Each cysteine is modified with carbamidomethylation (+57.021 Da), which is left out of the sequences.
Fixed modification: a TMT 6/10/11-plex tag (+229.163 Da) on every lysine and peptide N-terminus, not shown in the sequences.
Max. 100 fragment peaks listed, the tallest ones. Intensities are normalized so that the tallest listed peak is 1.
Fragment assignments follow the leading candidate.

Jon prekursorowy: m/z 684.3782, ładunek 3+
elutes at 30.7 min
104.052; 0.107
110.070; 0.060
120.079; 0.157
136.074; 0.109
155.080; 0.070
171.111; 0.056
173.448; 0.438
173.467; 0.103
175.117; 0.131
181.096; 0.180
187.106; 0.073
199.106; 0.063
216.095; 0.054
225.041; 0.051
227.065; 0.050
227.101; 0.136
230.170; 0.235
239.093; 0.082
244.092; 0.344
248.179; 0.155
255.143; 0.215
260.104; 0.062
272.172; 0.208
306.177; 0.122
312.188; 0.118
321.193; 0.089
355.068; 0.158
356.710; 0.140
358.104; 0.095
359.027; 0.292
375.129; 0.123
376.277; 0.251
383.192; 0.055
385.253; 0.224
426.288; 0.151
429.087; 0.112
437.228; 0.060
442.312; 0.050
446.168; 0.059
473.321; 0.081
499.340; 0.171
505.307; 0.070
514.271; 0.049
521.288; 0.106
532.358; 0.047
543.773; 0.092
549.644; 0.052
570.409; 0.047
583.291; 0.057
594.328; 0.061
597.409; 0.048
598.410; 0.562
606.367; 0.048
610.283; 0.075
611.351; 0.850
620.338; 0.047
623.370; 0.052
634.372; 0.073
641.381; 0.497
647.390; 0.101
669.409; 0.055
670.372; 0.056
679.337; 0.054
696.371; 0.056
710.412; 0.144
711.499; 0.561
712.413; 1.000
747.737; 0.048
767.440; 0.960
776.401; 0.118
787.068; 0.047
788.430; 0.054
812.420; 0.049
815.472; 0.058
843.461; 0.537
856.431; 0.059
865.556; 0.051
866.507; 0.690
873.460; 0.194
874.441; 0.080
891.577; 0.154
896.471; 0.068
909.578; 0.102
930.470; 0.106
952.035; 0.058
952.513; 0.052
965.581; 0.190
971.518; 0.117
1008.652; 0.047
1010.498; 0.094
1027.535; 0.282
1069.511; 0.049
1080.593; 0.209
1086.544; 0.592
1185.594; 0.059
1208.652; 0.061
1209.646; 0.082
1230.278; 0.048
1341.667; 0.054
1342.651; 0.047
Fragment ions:
mz,ion
175.117,y1 +R
272.172,y2 +P
385.253,y3 +I
611.351,y5 +PE
306.177,y5²⁺
710.412,y6 +V
767.440,y7 +G
866.507,y8 +V
965.581,y9 +V
1080.593,y10 +D
1208.652,y11 +Q
426.288,b2 +PV
641.381,b4 +SQ
712.413,b5 +A
843.461,b6 +M
971.518,b7 +Q
1086.544,b8 +D
1185.594,b9 +V
255.143,y2-NH3
594.328,y5-NH3
623.370,b4-H2O
1069.511,b8-NH3
187.106,internal VS
199.106,internal PE-CO
216.095,internal SQ
227.101,internal PE
244.092,internal QD
260.104,internal MQ
375.129,internal MQD
383.192,internal GVPE
446.168,internal AMQD
104.052,Imm-M
230.170,intact tag
1209.646,y11 M+1
Likeliest peptide: PVSQAMQDVVGVPEIPR [almost certain]
Calculated monoisotopic mass: 2050.1084 Da
Precursor mass error: +2.1 ppm
Cleavages seen: 13 of 16

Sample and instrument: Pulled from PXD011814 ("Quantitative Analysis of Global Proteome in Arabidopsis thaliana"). Sample: Arabidopsis thaliana. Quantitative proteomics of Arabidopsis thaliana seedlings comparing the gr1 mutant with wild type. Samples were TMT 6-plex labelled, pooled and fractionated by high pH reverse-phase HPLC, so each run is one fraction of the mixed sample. Sample details: material: seedling. Cleaved with trypsin. Note that the data were acquired on Q Exactive with HCD fragmentation.